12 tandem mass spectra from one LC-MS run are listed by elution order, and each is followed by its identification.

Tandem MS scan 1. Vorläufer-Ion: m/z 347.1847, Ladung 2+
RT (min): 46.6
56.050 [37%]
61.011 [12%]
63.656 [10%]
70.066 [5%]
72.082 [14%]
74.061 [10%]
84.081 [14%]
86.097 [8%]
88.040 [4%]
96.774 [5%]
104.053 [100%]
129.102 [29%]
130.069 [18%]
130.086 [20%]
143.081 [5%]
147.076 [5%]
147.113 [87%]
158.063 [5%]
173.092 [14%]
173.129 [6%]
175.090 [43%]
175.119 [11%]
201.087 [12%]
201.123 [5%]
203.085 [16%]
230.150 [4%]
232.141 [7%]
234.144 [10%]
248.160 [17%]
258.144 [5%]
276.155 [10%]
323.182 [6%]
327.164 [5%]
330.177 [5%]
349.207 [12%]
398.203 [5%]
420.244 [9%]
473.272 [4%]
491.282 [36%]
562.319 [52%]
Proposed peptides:
1) MAAATTK: firm, 99%
Ions assigned:
y1 +K	147.113
y2 +T	248.160
y3 +T	349.207
y4 +A	420.244
y5 +A	491.282
y6 +A	562.319
b2 +MA	203.085
y1-18	129.102
y1-17	130.086
y2-18	230.150
y5-18	473.272
a2	175.090
int AA	143.081
int AT	173.092
immonium T	74.061
immonium K-17	84.081
immonium M	104.053

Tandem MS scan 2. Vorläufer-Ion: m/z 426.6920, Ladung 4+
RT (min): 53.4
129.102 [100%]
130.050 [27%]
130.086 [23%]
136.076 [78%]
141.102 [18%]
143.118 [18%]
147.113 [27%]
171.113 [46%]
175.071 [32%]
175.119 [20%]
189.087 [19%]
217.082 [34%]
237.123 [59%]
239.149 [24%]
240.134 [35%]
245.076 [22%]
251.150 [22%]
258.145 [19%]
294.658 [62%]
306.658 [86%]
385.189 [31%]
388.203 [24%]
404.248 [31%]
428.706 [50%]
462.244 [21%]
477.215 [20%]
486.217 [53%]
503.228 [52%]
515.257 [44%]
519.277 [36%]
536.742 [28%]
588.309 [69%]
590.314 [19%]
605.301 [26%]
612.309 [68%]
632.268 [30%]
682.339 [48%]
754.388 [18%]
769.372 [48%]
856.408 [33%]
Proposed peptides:
1) KQMDETDSSYDKEK: firm, 99%
Ions assigned:
y1 +K	147.113
y3 +KE	404.248
y4 +D	519.277
y5 +Y	682.339
y6 +S	769.372
y6^2	385.189
y7 +S	856.408
y7^2	428.706
y8^2 +D	486.217
y9^2 +T	536.742
b3 +KQM	388.203
b4 +D	503.228
b5 +E	632.268
y1-18	129.102
y1-17	130.086
y2-18	258.145
y8-18^2	477.215
b2-18	239.149
b2-17	240.134
int SS	175.071
int TD-28	189.087
int TD	217.082
int DE	245.076
immonium Y	136.076

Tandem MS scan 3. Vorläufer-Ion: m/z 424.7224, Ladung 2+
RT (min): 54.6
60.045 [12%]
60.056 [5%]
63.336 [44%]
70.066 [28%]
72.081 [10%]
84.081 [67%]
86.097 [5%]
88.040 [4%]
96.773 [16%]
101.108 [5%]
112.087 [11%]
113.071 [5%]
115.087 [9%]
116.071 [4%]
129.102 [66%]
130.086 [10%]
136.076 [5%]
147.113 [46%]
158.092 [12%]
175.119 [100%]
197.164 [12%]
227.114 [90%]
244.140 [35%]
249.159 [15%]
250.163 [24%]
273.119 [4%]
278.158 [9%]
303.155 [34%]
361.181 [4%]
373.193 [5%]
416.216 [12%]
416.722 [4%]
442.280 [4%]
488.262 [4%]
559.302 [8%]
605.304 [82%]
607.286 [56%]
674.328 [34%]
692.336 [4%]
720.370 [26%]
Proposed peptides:
1) SRPFADR: good, 85%
Ions assigned:
y1 +R	175.119
y3 +AD	361.181
y5 +PF	605.304
y5^2	303.155
b2 +SR	244.140
b4 +PF	488.262
b5 +A	559.302
b6 +D	674.328
y1-17	158.092
y2-17	273.119
b2-17	227.114
a1	60.045
parent-17^2	416.216
immonium P	70.066
immonium D	88.040
immonium R-17	112.087

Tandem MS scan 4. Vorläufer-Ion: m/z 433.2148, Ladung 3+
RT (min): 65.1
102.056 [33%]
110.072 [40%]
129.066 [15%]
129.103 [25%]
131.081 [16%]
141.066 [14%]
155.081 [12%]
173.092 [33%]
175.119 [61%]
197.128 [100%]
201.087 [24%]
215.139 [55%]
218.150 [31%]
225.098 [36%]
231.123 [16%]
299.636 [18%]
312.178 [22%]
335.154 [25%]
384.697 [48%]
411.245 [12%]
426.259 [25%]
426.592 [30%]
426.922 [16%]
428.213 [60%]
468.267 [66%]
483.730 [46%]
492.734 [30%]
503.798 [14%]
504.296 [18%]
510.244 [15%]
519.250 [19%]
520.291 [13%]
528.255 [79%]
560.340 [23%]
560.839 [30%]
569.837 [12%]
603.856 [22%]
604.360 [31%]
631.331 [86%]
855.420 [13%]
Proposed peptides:
1) ELAESHYGVHR: firm, 99%
Ions assigned:
y1 +R	175.119
y2 +H	312.178
y3 +V	411.245
y4 +G	468.267
y5 +Y	631.331
y6^2 +H	384.697
y7 +S	855.420
y7^2	428.213
y8^2 +E	492.734
y9^2 +A	528.255
y8-18^2	483.730
y9-18^2	519.250
a1	102.056
a2	215.139
int AE-28	173.092
int AE	201.087
int SH	225.098
immonium H	110.072

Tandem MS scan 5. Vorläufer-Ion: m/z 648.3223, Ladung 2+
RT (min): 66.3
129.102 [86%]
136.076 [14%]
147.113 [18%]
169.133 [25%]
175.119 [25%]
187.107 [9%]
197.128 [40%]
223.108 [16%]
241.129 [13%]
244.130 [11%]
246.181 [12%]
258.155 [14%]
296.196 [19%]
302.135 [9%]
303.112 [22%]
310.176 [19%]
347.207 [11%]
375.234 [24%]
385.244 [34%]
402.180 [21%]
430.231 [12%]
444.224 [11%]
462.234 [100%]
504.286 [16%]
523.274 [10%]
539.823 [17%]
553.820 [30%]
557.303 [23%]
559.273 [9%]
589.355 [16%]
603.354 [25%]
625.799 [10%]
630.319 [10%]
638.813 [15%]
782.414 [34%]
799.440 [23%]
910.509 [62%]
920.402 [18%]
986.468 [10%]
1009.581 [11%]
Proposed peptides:
1) SYGQHNTVVYK: good, 90%
Ions assigned:
y1 +K	147.113
y2 +Y	310.176
y9^2	523.274
b9	986.468
y1-18	129.102
a2	223.108
immonium Y	136.076

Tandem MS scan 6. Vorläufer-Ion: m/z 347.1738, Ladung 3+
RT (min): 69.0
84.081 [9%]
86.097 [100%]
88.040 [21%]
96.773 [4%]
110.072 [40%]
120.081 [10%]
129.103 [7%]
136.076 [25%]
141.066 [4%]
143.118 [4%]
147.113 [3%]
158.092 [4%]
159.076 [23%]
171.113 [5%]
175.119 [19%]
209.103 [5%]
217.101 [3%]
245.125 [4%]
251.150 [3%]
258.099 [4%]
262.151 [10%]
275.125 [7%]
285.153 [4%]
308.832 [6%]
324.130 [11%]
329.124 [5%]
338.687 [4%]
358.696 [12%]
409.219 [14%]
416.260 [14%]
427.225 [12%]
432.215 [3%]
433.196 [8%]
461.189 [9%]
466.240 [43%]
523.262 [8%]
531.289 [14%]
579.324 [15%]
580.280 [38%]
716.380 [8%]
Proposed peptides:
1) DAHHLGFSR: firm, 99%
Ions assigned:
y1 +R	175.119
y2 +S	262.151
y3 +F	409.219
y4 +G	466.240
y5 +L	579.324
y6 +H	716.380
y6^2	358.696
y7^2 +H	427.225
y7^3	285.153
y8^3 +A	308.832
b3 +DAH	324.130
b4 +H	461.189
y1-17	158.092
y2-17	245.125
a1	88.040
a2	159.076
a4	433.196
int LG-28	143.118
int LG	171.113
int AH	209.103
int HL	251.150
int HH	275.125
immonium L/I	86.097
immonium H	110.072
immonium F	120.081

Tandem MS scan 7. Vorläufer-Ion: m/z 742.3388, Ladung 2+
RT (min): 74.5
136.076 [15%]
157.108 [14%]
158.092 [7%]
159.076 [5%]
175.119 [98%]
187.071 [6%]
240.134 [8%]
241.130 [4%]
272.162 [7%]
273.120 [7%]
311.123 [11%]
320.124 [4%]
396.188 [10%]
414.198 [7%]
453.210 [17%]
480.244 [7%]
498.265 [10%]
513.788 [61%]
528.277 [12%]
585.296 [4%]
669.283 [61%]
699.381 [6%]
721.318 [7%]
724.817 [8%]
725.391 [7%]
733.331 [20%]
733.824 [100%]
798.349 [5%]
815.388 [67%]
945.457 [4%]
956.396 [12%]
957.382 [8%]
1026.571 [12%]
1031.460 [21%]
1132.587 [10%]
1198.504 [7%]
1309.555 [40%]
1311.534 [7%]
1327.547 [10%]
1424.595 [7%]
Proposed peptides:
1) RELEATDSEYDR: firm, 99%
Ions assigned:
y1 +R	175.119
y3 +YD	453.210
y5 +SE	669.283
y8 +ATD	956.396
b4	528.277
b7 +ATD	815.388
b9 +SE	1031.460
b11 +YD	1309.555
y1-18	157.108
y1-17	158.092
y2-17	273.120
parent-18^2	733.331
parent-17^2	733.824
immonium Y	136.076

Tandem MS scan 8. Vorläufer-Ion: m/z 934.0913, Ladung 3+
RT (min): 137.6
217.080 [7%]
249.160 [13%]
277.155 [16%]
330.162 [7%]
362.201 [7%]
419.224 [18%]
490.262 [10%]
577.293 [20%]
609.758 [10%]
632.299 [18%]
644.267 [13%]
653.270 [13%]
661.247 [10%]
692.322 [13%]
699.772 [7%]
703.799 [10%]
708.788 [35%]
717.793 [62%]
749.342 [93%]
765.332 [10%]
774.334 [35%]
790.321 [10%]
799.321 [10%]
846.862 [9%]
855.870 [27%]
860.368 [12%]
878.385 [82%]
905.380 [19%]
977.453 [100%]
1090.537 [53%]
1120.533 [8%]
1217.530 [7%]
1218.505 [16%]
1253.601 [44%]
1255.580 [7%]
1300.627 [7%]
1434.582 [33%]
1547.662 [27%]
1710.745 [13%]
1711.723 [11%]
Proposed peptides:
1) LADC[+57.0215]SSRDPSESEIYIVEGDSAGGSAK: firm, 99%
Ions assigned:
y4	362.201
y5 +G	419.224
y6 +A	490.262
y7 +S	577.293
y8 +D	692.322
y9 +G	749.342
y10 +E	878.385
y11 +V	977.453
y12 +I	1090.537
y13 +Y	1253.601
b8	905.380
b11 +PSE	1218.505
b11^2	609.758
b12^2 +S	653.270
b13 +E	1434.582
b13^2	717.793
b14 +I	1547.662
b14^2	774.334
b15^2 +Y	855.870
y10-18	860.368
b12-18^2	644.267
b13-18^2	708.788
b14-18^2	765.332
b15-18^2	846.862
int SE	217.080
int IY-28	249.160
int IY	277.155

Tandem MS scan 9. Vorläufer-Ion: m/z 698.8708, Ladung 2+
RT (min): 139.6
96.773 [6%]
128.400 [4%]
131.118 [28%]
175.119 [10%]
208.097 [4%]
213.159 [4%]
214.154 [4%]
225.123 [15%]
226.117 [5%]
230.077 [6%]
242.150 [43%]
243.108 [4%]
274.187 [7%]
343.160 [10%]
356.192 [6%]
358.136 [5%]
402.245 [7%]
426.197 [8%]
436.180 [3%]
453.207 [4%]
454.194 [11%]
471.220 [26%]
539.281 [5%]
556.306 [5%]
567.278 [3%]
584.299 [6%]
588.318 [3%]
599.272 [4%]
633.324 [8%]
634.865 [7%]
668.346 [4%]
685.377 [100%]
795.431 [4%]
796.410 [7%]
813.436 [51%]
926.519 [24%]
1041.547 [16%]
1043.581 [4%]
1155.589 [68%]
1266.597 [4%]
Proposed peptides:
1) LQNDIQPWQVR: firm, 99%
Ions assigned:
y1 +R	175.119
y2 +V	274.187
y3 +Q	402.245
y4 +W	588.318
y5 +P	685.377
y6 +Q	813.436
y7 +I	926.519
y8 +D	1041.547
y9 +N	1155.589
b2 +LQ	242.150
b3 +N	356.192
b4 +D	471.220
b5 +I	584.299
y5-17	668.346
y6-17	796.410
y10-18^2	633.324
b2-17	225.123
b4-18	453.207
b4-17	454.194
b5-17	567.278
a2	214.154
a5	556.306
int QP	226.117
int ND	230.077
int QN	243.108
int NDI	343.160
int QND	358.136

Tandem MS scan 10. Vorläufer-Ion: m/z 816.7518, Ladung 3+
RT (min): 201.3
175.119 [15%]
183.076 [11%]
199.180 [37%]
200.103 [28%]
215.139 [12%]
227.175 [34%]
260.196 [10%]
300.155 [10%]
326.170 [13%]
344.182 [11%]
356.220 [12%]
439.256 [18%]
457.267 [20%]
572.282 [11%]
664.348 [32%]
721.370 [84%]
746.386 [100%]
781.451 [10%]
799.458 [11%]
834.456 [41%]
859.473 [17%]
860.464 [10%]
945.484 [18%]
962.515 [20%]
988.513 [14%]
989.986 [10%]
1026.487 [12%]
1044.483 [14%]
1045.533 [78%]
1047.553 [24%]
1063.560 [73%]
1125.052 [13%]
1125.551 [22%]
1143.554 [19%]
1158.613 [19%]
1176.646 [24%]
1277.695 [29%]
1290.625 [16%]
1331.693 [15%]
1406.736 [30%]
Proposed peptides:
1) ETGEIKEQEVFIGELPLMTER: good, 90%
Ions assigned:
y1 +R	175.119
y6	746.386
y7 +L	859.473
y8 +E	988.513
y9 +G	1045.533
y10 +I	1158.613
b9	1044.483
b10 +V	1143.554
b10^2	572.282
b11 +F	1290.625
b10-18	1125.551
int GEI	300.155

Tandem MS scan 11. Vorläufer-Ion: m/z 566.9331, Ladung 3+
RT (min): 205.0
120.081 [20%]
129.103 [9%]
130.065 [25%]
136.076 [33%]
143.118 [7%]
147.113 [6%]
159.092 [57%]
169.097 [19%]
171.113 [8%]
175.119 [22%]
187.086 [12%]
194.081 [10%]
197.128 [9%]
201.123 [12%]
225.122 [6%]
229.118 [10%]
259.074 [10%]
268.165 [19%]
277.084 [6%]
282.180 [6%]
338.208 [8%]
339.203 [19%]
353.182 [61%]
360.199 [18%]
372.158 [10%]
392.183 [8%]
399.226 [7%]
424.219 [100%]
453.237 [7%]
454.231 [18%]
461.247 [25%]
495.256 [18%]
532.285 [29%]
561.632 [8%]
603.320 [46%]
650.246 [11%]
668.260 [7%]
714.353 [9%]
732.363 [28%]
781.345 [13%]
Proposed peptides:
1) EM[+15.9949]IYDLWEAATGQR: firm, 99%
Ions assigned:
y1 +R	175.119
y3 +GQ	360.199
y4 +T	461.247
y5 +A	532.285
y6 +A	603.320
y7 +E	732.363
b2 +EM[+15.9949]	277.084
b5 +IYD	668.260
b6 +L	781.345
y7-18	714.353
b2-18	259.074
b3-18	372.158
b5-18	650.246
int DL-28	201.123
int DL	229.118
int IYD	392.183
immonium Y	136.076
immonium W	159.092

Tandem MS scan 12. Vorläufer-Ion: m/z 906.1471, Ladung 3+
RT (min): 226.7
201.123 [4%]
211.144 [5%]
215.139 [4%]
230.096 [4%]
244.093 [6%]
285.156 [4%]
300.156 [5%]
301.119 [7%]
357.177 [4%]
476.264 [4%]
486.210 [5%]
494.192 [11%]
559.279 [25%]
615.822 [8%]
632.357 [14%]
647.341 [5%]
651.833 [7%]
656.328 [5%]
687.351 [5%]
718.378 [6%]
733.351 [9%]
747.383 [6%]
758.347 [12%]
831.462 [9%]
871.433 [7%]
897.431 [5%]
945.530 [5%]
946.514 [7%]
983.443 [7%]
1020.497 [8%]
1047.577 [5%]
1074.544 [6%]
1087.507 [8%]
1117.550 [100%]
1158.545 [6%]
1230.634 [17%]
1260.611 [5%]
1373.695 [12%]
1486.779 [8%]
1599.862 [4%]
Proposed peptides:
1) IEKFEAIDQIDAILPLC[+57.0215]DGVMVAR: good, 90%
Ions assigned:
y4	476.264
y6 +GV	632.357
y7 +D	747.383
y9 +LC[+57.0215]	1020.497
y10 +P	1117.550
y10^2	559.279
y11 +L	1230.634
y11^2	615.822
b5	647.341
b6 +A	718.378
b7 +I	831.462
b9 +DQ	1074.544
b11^2 +ID	651.833
b12 +A	1373.695
b12^2	687.351
b13 +I	1486.779
b14 +L	1599.862
a2	215.139
int LP	211.144
int DQ	244.093
int AID	300.156
int IDQ	357.177

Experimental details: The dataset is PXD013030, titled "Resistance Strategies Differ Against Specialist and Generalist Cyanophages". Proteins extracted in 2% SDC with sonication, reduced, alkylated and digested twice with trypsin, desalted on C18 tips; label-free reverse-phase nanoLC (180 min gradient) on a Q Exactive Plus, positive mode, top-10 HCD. Sample conditions: organism: Synechococcus; treatment: cyanophage infection. Peptides were generated by digestion with trypsin. The fragments were produced by HCD.